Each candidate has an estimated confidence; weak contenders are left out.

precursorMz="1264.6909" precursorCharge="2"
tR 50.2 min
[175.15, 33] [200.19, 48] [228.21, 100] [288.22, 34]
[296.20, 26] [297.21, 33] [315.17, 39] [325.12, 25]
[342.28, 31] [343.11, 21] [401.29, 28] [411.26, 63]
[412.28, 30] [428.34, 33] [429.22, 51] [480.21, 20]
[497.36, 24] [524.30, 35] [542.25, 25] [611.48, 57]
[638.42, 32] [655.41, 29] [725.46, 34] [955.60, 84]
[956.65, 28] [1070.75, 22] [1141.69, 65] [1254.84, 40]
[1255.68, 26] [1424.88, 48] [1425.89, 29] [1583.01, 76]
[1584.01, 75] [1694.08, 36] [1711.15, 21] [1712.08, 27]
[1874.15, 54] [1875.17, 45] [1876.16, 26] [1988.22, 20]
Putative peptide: NINSLLYQGTGLIADTENPLILR
Assignment confidence: confident, 99%
Error: +1.0 ppm
Matched intensity: 80%
Backbone bonds with an ion: 16 of 22
Protein's organism: Apis mellifera
Observed mass: 2527.367 Da
Residues whose order the peaks leave open: N1-I2, G9-T10, G11-L12, T16-E17, P19-I21
Assigned peaks: 228.21 [b_2] | 955.60 [y_8] | 1583.01 [y_15] | 1584.01 [y_15 13C] | 1141.69 [y_10] | 411.26 [b_4-H2O] | 611.48 [y_5] | 1874.15 [y_17] | 429.22 [b_4] | 200.19 [a_2] | 1424.88 [y_13] | 1875.17 [y_17 13C] | 1254.84 [y_11] | 524.30 [b_5-H2O] | 288.22 [y_2] | 725.46 [y_6] | 175.15 [y_1] | 638.42 [b_6-NH3] | 342.28 [b_3] | 655.41 [b_6] | 1425.89 [y_13 13C] | 401.29 [y_3 or a_4] | 956.65 [y_8 13C] | 1712.08 [y_16 13C] | 325.12 [b_3-NH3] | 542.25 [b_5] | 497.36 [y_4-NH3] | 1070.75 [y_9] | 1711.15 [y_16]

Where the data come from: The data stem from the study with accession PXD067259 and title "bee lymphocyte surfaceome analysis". Sample organism: Apis mellifera. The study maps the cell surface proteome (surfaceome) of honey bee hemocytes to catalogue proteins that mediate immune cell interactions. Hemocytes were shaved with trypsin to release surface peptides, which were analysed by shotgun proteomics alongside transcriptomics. Sample conditions: material: hemocytes; extract: cell-surface tryptic shaving peptides. Protease: trypsin. Instrument: Orbitrap Exploris 240, HCD. MS2 resolution: low (0.5 m/z tolerance).